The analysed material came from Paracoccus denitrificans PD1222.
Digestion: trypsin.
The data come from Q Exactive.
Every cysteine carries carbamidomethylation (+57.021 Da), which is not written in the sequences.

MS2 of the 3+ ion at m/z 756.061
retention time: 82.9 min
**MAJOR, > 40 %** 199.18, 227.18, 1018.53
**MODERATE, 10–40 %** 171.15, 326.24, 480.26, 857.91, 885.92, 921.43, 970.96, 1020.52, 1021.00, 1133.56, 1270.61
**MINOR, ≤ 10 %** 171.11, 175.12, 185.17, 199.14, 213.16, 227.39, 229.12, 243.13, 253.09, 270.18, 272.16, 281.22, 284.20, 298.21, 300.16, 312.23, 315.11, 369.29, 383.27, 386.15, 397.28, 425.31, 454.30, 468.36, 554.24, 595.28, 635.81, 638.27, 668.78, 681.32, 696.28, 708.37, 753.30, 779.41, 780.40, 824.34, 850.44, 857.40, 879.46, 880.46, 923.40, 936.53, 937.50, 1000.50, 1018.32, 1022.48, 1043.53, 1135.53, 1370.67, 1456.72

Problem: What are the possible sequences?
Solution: LLVVAGPCSVHDPAAALDYAAR
Probability correct: 99%
Alternatives: none close

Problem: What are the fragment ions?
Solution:
b2+: 227.18
y10+: 1018.53
a2+: 199.18
b3+: 326.24
y18++: 921.43
y17++: 885.92
y12+: 1270.61
y19++: 970.96
y11+: 1133.56
y4+: 480.26
VV-CO internal: 171.15
VV internal: 199.14
y1+: 175.12
y16++: 857.40
LVVA internal: 383.27
y5+: 595.28
y7+: 779.41
y8+: 850.44
LV internal: 213.16
HD internal: 253.09
LVV internal: 312.23
VVA internal: 270.18
b4+: 425.31
y6+: 708.37
LV-CO internal: 185.17
y14+: 1456.72
ALD internal: 300.16
LD internal: 229.12
GPC internal: 315.11
y12++: 635.81
VA internal: 171.11
AGPC internal: 386.15

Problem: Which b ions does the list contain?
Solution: b2, b3 and b4.

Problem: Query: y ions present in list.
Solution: y1, y4, y5, y6, y7, y8, y10, y11, y12, y14, y16, y17, y18 and y19.

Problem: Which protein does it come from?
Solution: Phospho-2-dehydro-3-deoxyheptonate aldolase (Pden_4791, A1BBF8), residues 67 to 88.

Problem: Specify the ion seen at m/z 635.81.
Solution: m/z 635.81 represents y12++, namely the last 12 residues (HDPAAALDYAAR), charge 2+.